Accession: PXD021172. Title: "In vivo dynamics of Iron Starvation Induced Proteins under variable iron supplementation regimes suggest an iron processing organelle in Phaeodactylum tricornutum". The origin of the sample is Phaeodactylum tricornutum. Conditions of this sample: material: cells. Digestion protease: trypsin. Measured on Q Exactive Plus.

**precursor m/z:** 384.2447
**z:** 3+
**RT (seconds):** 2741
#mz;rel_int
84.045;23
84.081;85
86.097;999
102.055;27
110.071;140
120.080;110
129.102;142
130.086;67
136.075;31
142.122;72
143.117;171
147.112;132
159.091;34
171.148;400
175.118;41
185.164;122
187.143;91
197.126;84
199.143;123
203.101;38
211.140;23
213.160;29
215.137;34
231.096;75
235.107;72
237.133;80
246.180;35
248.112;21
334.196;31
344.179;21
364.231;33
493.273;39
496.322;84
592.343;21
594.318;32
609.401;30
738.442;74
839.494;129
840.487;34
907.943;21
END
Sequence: VVITEILHVK (confidence 0.99)
Modifications: none
Error: +0.1 ppm
Backbone bonds with an ion: 7 of 9
Source protein: Uncharacterized protein (PHATRDRAFT_44907, B7FW29)
Protein's organism: Phaeodactylum tricornutum
Neutral mass: 1149.712 Da
Annotated peaks:
E-H2O immonium 84.045
K-NH3 immonium 84.081
L/I immonium 86.097
E immonium 102.055
H immonium 110.071
y1-H2O 129.102
y1-NH3 130.086
y1 147.112
a2 171.148
int VI-CO 185.164
int IT-CO 187.143
int IT-H2O 197.126
b2 199.143
int TE-CO 203.101
int VI 213.160
int IT 215.137
int TE 231.096
int HV 237.133
y2 246.180
int ITE 344.179
int ILH 364.231
int EILH 493.273
y4 496.322
y5 609.401
y6 738.442
y7 839.494